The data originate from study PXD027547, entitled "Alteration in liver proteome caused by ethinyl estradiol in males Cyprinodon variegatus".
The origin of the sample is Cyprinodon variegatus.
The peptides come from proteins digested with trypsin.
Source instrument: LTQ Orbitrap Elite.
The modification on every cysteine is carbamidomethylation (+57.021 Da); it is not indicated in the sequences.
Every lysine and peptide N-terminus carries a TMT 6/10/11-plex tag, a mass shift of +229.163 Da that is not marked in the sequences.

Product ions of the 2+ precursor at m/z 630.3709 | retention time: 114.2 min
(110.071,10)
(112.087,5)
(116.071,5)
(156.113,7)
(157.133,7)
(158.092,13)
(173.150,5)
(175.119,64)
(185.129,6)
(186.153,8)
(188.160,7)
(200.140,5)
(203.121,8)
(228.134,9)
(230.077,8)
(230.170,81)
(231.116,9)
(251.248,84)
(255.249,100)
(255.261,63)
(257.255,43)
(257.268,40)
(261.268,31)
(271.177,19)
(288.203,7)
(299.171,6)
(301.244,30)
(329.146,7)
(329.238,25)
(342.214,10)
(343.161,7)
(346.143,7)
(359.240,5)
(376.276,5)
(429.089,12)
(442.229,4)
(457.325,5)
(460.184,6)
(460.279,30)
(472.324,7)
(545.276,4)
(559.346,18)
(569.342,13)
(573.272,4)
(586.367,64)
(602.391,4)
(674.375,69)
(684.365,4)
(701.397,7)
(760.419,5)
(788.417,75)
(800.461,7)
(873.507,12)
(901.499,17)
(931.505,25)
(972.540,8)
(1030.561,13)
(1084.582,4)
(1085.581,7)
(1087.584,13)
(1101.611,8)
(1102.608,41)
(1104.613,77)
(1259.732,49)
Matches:
* VMVDNLALR	high, 99%
Molecular formula: C52[13C]4H99N14[15N]O15S | Theoretical neutral mass: 1258.7270 Da | Error: +0.2 ppm | Matched intensity: 52% | Bond coverage: 8 of 8 | Protein's organism: Cyprinodon variegatus | Observed mass: 1258.727 Da
Peak assignments: immonium R-NH3 112.087, y(1)-NH3 158.092, y(1) 175.119, tag ion 230.170, y(2)-NH3 271.177, y(2) 288.203, internal NLA 299.171, a(1) 301.244, internal VDN 329.146, b(1) 329.238, y(3)-NH3 342.214, internal DNL 343.161, internal MVD 346.143, y(3) 359.240, internal VDNL 442.229, internal MVDN 460.184, b(2) 460.279, y(4) 472.324, b(3) 559.346, y(5)-NH3 569.342, y(5) 586.367, b(4) 674.375, y(6)-NH3 684.365, y(6) 701.397, a(5) 760.419, b(5) 788.417, y(7) 800.461, a(6) 873.507, b(6) 901.499, y(8) 931.505, b(7) 972.540, precursor 1259.732